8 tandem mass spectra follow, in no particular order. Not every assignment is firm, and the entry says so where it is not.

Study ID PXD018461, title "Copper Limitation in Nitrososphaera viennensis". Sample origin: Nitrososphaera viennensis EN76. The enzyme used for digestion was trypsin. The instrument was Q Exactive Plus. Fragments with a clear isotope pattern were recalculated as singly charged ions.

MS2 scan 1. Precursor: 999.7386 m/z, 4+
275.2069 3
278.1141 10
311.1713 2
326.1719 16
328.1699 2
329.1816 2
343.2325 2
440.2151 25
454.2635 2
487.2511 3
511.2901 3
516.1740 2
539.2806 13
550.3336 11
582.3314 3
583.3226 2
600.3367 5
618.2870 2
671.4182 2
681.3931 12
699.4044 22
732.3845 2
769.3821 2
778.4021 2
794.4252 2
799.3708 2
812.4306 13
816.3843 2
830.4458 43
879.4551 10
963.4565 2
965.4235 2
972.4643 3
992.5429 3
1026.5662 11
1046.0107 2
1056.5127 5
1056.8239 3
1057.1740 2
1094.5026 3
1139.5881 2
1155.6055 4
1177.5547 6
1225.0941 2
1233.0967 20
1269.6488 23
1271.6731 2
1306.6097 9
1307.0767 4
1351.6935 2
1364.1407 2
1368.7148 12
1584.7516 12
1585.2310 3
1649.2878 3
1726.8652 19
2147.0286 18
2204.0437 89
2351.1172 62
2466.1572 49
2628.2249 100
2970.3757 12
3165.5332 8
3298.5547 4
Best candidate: VLGTTQVMPVENVYNFGGFTDGDRC[Carbamidomethyl]VFLAEEFGAKK
Certainty: 90%
Precursor mass error: +0.5 ppm
Protein's organism: Nitrososphaera viennensis
What each peak is:
- y2, 275.21
- YN internal, 278.11
- TQV-H2O internal, 311.17
- PVE internal, 326.17
- VMP internal, 328.17
- TQV internal, 329.18
- PVEN internal, 440.22
- b5-H2O, 454.26
- PVENV internal, 539.28
- y5, 550.33
- b6-H2O, 582.33
- b6, 600.34
- b7-H2O, 681.39
- b7, 699.40
- b8-H2O, 812.43
- b8, 830.45
- y8, 879.46
- y17-NH3(2+), 963.46
- y9, 992.54
- b10, 1026.57
- b11, 1155.61
- y22(2+), 1233.10
- b12, 1269.65
- b13-NH3, 1351.69
- y24(2+), 1364.14
- b13, 1368.71
- y29(2+), 1649.29
- y15, 1726.87
- y19, 2147.03
- y20, 2204.04
- y21, 2351.12
- y23, 2628.22
- y26, 2970.38

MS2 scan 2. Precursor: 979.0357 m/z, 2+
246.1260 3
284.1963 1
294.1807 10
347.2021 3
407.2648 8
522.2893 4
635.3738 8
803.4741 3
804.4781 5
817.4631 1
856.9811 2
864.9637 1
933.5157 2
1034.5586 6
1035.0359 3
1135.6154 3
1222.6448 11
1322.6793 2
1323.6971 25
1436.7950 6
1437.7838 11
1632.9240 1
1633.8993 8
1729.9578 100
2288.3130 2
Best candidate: LDPPVITSTTEPVFITAR
Certainty: 90%
Precursor mass error: +0.0 ppm
Protein's organism: Nitrososphaera viennensis
What each peak is:
- y3, 347.20
- b5, 522.29
- b6, 635.37
- y7, 803.47
- y12, 1322.68

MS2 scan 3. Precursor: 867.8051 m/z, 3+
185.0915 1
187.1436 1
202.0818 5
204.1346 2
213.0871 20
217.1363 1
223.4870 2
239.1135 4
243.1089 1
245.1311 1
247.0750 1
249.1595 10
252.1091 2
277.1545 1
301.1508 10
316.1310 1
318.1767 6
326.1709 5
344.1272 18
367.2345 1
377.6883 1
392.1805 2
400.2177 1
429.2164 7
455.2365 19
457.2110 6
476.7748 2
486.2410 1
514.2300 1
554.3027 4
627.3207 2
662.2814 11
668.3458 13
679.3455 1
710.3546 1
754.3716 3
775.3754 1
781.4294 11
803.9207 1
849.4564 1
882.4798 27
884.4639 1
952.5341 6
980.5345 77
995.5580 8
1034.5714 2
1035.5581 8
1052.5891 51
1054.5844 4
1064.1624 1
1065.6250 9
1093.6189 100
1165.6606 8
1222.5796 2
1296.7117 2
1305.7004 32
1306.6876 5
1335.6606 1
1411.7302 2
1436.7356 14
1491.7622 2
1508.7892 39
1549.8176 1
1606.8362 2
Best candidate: THIRDMIILPDMIGLTINVHNGK
Certainty: 99%
Precursor mass error: +0.1 ppm
Protein's organism: Nitrososphaera viennensis
What each peak is:
- PD-CO internal, 185.09
- y2, 204.13
- PD internal, 213.09
- MI-CO internal, 217.14
- b2, 239.11
- MI internal, 245.13
- DM internal, 247.08
- HN internal, 252.11
- y3-NH3, 301.15
- y3, 318.18
- LPD internal, 326.17
- PDM internal, 344.13
- b6(2+), 377.69
- y4, 455.24
- LPDM internal, 457.21
- PDMIG internal, 514.23
- y5, 554.30
- PDMIGL internal, 627.32
- y6, 668.35
- b12-NH3(2+), 710.35
- b6, 754.37
- y7, 781.43
- b14(2+), 803.92
- y8, 882.48
- a8, 952.53
- b8, 980.53
- y9, 995.56
- y10-H2O, 1034.57
- y10-NH3, 1035.56
- y10, 1052.59
- a9, 1065.63
- b9, 1093.62
- y11, 1165.66
- y12, 1296.71
- b11, 1305.70
- y13, 1411.73
- b12, 1436.74
- y14-NH3, 1491.76
- y14, 1508.79
- b13, 1549.82
- b14, 1606.84

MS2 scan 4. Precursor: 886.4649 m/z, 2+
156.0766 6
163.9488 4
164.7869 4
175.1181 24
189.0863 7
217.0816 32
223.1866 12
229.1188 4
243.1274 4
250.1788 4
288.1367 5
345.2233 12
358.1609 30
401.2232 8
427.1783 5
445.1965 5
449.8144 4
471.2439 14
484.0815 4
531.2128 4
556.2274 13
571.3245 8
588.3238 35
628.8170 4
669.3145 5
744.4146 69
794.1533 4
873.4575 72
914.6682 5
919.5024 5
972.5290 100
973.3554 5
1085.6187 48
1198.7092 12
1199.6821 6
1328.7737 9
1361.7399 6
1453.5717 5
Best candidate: SELDELLVEGVGWAVR
Certainty: 99%
Precursor mass error: +0.0 ppm
Protein's organism: Nitrososphaera viennensis
What each peak is:
- y1, 175.12
- a2, 189.09
- b2, 217.08
- LD internal, 229.12
- y3, 345.22
- ELD internal, 358.16
- b4-H2O, 427.18
- b4, 445.20
- LDEL internal, 471.24
- b5-H2O, 556.23
- y5, 588.32
- b6-H2O, 669.31
- y7, 744.41
- y8, 873.46
- y9, 972.53
- y10, 1085.62
- y11, 1198.71

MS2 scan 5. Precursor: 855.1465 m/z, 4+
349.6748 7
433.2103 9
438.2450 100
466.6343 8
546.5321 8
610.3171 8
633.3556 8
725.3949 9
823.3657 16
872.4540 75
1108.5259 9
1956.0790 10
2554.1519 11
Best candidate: GFIDLTFSPM[Oxidation]DMEKLANNC[Carbamidomethyl]DMVFTSVPHGK
Certainty: 20%
Other candidates: GFIDLTFSPMDM[Oxidation]EKLANNC[Carbamidomethyl]DMVFTSVPHGK, 20%; GFIDLTFSPMDMEKLANNC[Carbamidomethyl]DM[Oxidation]VFTSVPHGK, 15%
What each peak is under the best match:
- b4, 433.21
- y4, 438.25
- y7, 725.39
- y8, 872.45

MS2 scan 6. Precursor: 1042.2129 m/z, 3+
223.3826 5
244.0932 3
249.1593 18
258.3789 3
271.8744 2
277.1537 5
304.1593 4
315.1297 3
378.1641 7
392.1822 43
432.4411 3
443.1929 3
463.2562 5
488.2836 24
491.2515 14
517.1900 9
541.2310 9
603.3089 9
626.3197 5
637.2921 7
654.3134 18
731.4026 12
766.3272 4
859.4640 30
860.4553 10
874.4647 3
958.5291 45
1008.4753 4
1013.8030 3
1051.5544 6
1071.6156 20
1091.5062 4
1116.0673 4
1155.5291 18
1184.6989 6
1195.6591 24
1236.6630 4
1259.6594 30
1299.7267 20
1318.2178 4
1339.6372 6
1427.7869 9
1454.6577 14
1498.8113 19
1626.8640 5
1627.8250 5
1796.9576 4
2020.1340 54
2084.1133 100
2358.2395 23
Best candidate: IYDVYIKEMETLQAQDLLVQKDIAER
Certainty: 99%
Precursor mass error: +0.2 ppm
Protein's organism: Nitrososphaera viennensis
What each peak is:
- QD internal, 244.09
- a2, 249.16
- b2, 277.15
- y2, 304.16
- AQD internal, 315.13
- YDV internal, 378.16
- b3, 392.18
- a4, 463.26
- y4, 488.28
- b4, 491.25
- YDVY internal, 541.23
- y5, 603.31
- a5, 626.32
- b5, 654.31
- y6, 731.40
- y7, 859.46
- y8, 958.53
- y9, 1071.62
- y10, 1184.70
- y11, 1299.73
- y12, 1427.79
- y13, 1498.81
- y14, 1626.86
- y20, 2358.24

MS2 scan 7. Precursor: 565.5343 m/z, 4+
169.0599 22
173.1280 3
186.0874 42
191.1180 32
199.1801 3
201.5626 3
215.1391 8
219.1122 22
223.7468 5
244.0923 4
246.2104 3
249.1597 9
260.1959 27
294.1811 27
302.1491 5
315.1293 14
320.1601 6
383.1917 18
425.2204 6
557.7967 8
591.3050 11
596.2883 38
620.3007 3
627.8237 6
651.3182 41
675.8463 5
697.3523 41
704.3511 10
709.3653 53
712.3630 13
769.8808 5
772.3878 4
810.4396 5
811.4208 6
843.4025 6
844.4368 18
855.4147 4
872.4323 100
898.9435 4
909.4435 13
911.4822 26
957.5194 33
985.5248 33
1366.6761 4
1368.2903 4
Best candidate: ANEIMGRHPAFLRDPEMFK
Certainty: 90%
Precursor mass error: -0.3 ppm
Protein's organism: Nitrososphaera viennensis
What each peak is:
- b2-NH3, 169.06
- b2, 186.09
- y2, 294.18
- b3, 315.13
- y3, 425.22
- y5, 651.32
- y11(2+), 675.85
- b15-H2O(2+), 844.44
- b8, 909.44

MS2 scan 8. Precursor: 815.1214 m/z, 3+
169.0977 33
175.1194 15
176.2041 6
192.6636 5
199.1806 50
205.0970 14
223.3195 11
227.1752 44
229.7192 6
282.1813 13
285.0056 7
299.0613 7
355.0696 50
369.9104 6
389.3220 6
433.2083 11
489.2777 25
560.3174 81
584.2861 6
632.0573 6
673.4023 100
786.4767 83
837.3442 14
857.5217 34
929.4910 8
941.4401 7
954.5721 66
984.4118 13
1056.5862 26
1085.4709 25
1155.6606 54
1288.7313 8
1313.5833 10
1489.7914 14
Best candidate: IILFGEHFVVYGNPAILASINR
Certainty: 90%
Precursor mass error: +0.0 ppm
Protein's organism: Nitrososphaera viennensis
What each peak is:
- PA internal, 169.10
- y1, 175.12
- a2, 199.18
- FG internal, 205.10
- b2, 227.18
- PAI internal, 282.18
- y4, 489.28
- y5, 560.32
- b6, 673.40
- y7, 786.48
- y8, 857.52
- y9, 954.57
- b9, 1056.59
- b10, 1155.66
- b13, 1489.79